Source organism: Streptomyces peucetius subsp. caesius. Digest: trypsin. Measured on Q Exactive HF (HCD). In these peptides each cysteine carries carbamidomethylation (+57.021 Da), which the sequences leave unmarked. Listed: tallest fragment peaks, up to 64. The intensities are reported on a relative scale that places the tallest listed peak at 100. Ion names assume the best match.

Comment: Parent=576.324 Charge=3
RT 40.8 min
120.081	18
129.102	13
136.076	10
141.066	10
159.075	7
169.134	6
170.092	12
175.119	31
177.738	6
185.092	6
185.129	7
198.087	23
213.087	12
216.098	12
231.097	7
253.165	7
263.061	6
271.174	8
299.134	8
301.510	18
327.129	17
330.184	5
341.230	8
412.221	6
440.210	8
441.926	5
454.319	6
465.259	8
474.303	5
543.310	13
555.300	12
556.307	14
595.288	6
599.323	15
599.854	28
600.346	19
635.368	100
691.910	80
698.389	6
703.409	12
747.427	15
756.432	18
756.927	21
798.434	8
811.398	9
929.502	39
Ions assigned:
175.119 y1 +R
474.303 y4 +SVL
703.409 y7 +GTA
929.502 y9 +PE
465.259 y9++
543.310 y10++ +R
599.854 y11++ +L
635.368 y12++ +A
691.910 y13++ +L
756.432 y14++ +E
216.098 b3 +GGT
271.174 y2-NH3
747.427 y14-H2O++
198.087 b3-H2O
327.129 b4-H2O
440.210 b5-H2O
185.129 int. LA
213.087 int. TE-H2O
231.097 int. TE
341.230 int. ALR
756.927 y14++ M+1
Sequence: GGTELALRPEGTASVLR - 0.99
Molecular formula: C73H127N23O25
Monoisotopic mass: 1725.9373 Da
Matched intensity: 67%
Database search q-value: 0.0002
Measured neutral mass: 1725.950 Da